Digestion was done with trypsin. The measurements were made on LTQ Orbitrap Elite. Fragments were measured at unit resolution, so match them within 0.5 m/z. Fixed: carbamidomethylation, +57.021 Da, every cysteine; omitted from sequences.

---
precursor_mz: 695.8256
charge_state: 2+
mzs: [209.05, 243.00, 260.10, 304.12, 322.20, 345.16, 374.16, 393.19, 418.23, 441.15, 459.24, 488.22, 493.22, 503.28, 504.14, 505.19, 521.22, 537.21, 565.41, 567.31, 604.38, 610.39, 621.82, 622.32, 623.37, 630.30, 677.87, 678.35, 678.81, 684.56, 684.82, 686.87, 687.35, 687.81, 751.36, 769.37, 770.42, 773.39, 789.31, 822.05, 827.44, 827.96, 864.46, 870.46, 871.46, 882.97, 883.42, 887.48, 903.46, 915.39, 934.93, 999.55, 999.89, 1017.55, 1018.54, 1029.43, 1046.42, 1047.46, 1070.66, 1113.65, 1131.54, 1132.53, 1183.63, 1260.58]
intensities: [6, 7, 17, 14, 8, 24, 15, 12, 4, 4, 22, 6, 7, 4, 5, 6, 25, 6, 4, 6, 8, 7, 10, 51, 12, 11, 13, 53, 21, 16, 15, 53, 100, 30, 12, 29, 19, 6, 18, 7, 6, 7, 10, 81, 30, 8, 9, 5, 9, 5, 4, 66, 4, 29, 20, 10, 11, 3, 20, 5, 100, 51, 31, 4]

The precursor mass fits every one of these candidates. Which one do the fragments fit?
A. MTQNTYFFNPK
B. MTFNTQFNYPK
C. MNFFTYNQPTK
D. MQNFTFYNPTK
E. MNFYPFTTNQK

MQNFTFYNPTK, choice D.

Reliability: 0.99
Peaks accounted for:
y3 345.16
y4 459.24
y5 622.32
y7 870.46
y8 1017.55
y9 1131.54
y10^2+ 630.30
b2 260.10
b3 374.16
b4 521.22
b8 1046.42
y9-H2O 1113.65
b2-NH3 243.00
b4-H2O 503.28
b4-NH3 504.14
b7-NH3 915.39
b8-NH3 1029.43
a4 493.22
y5-H2O or b5-H2O 604.38
b6-H2O or y6-H2O 751.36
y6 or b6 769.37
prec-H2O^2+ 686.87
y5 isotope 623.37
y7 isotope 871.46
y8 isotope 1018.54
b8 isotope 1047.46
y9 isotope 1132.53